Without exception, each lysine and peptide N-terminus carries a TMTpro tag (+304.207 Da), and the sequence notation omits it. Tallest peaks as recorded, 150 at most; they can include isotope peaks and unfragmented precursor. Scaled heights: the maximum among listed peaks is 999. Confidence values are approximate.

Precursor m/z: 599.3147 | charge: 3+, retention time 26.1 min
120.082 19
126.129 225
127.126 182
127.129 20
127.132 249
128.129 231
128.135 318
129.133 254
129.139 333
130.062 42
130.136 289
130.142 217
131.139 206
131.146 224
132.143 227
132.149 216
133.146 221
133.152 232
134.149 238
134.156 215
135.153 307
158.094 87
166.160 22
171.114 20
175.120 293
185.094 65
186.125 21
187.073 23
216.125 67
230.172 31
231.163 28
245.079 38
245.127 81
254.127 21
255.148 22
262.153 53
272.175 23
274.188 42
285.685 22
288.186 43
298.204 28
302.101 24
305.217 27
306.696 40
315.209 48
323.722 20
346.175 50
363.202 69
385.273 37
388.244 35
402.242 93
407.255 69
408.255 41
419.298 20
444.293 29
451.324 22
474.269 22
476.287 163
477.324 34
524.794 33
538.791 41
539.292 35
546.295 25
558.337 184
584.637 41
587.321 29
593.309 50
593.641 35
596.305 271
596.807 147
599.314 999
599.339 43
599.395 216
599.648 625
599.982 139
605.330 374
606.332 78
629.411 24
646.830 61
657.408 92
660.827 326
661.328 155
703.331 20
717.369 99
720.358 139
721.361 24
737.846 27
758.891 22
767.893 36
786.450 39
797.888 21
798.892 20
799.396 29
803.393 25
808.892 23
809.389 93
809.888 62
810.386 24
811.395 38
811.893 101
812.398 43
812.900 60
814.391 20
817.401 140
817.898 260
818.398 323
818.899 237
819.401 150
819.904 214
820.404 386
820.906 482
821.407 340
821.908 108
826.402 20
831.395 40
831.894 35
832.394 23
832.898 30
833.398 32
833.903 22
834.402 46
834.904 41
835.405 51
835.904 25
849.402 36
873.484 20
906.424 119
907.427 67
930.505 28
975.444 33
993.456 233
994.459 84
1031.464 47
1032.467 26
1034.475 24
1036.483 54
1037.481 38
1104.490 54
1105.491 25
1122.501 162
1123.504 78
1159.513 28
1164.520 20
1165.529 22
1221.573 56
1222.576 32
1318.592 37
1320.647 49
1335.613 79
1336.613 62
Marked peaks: [(126.129, "reporter"), (127.126, "reporter"), (127.129, "reporter"), (127.132, "reporter"), (128.129, "reporter"), (128.135, "reporter"), (129.133, "reporter"), (129.139, "reporter"), (130.136, "reporter"), (130.142, "reporter"), (131.139, "reporter"), (131.146, "reporter"), (132.143, "reporter"), (132.149, "reporter"), (133.146, "reporter"), (133.152, "reporter"), (134.149, "reporter"), (134.156, "reporter"), (135.153, "reporter"), (158.094, "y1-NH3"), (175.120, "y1"), (187.073, "internal-GE"), (231.163, "b1^2"), (245.079, "internal-ED"), (245.127, "y2-NH3"), (262.153, "y2"), (288.186, "b2^2"), (302.101, "internal-GED"), (305.217, "intact tag"), (346.175, "y3-NH3"), (363.202, "y3"), (402.242, "b4^2"), (474.269, "b6^2"), (476.287, "y4"), (538.791, "b7^2"), (539.292, "b7^2 M+1"), (558.337, "b2-NH3"), (587.321, "y5-H2O"), (593.309, "parent-H2O^3"), (593.641, "parent-H2O^3 M+1"), (596.305, "b8^2"), (596.807, "b8^2 M+1"), (599.314, "parent^3"), (599.648, "parent^3 M+1"), (599.982, "parent^3 M+2"), (605.330, "y5"), (606.332, "y5 M+1"), (657.408, "b3-NH3"), (660.827, "b9^2"), (661.328, "b9^2 M+1"), (703.331, "y6-NH3"), (717.369, "b10^2"), (720.358, "y6"), (721.361, "y6 M+1"), (758.891, "b11-H2O^2"), (767.893, "b11^2"), (786.450, "b4-NH3"), (831.395, "y7-H2O"), (832.394, "y7-H2O M+1"), (849.402, "y7"), (873.484, "b5-NH3"), (906.424, "y8"), (907.427, "y8 M+1"), (930.505, "b6-NH3"), (975.444, "y9-H2O"), (993.456, "y9"), (994.459, "y9 M+1"), (1104.490, "y10-H2O"), (1105.491, "y10-H2O M+1"), (1122.501, "y10"), (1123.504, "y10 M+1"), (1221.573, "y11"), (1222.576, "y11 M+1"), (1318.592, "y12-NH3"), (1320.647, "b9"), (1335.613, "y12"), (1336.613, "y12 M+1")]
Proposed peptides:
- RNVESGEDELTSR	secure
Formula: C66[13C]7H123N21[15N]2O29
Monoisotopic mass: 1794.9033 Da
Precursor mass error: +10.6 ppm
Matched intensity: 68%
Backbone bonds with an ion: 12 of 12
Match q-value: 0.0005
Protein match: Serine/threonine-protein phosphatase PGAM5, mitochondrial (Pgam5, Q8BX10)
Location: 75-87
Order taken from the database: none

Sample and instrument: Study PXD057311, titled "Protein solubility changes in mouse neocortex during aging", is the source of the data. Biological source: Mus musculus. The sample: run type: fraction series; material: neocortex; fraction: basic pH fraction 20. Cleaved with trypsin. Acquisition: HCD on Orbitrap Exploris 480.